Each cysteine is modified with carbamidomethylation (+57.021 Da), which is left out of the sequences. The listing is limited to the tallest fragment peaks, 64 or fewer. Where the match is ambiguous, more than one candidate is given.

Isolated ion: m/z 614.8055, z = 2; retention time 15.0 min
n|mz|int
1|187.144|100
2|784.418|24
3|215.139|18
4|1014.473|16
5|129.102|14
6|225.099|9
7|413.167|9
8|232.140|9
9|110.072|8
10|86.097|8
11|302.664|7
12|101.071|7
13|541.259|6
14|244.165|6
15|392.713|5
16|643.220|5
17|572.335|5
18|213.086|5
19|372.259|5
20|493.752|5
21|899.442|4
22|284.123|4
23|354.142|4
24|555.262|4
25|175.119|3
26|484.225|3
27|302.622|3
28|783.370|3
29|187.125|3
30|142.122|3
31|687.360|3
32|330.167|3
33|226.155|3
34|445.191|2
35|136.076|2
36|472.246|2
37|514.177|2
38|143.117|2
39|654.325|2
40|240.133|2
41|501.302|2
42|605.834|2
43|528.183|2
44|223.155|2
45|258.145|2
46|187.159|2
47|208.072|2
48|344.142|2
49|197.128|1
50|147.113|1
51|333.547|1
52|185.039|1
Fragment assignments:
mz,ion
86.097,imm L/I
129.102,y1-H2O+
147.113,y1+
187.144,a2+
197.128,b2-H2O+
213.086,internal DP
215.139,b2+
226.155,y2-H2O+
240.133,internal EK-H2O
244.165,y2+
258.145,internal EK
284.123,internal PDA
330.167,b3+
344.142,internal IDD
372.259,y3+
392.713,y7++
413.167,internal PDAE
445.191,b4+
484.225,b9-H2O++
501.302,y4+
541.259,internal PDAEK
572.335,y5+
687.360,y6+
784.418,y7+
899.442,y8+
1014.473,y9+
Best candidate: TIDDPDAEKPK, 99%
Molecular formula: C52H85N13O21
Calculated monoisotopic mass: 1227.5983 Da
Precursor mass error: -1.5 ppm
Bonds covered: 9 of 10
Stretches of unproven order: T1-I2
Another precursor seems to contribute: SHEVKEQGYEVAHDGR, 3+, precursor 614.29. Ions: y1+ 175.119, b2+ 225.099, y2+ 232.140, b3+ 354.142, y5+ 555.262, y6+ 654.325, y7+ 783.370

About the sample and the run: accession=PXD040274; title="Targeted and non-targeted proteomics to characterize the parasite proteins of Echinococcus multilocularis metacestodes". Sample species: Echinococcus multilocularis. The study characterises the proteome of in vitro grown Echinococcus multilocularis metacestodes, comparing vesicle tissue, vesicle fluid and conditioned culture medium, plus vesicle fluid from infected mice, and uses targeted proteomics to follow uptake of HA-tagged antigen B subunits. Sample details: material: metacestode vesicle tissue; method: nanoLC C18, Q Exactive, data-dependent label-free. Proteolysis was carried out with trypsin. Fragmentation technique: HCD.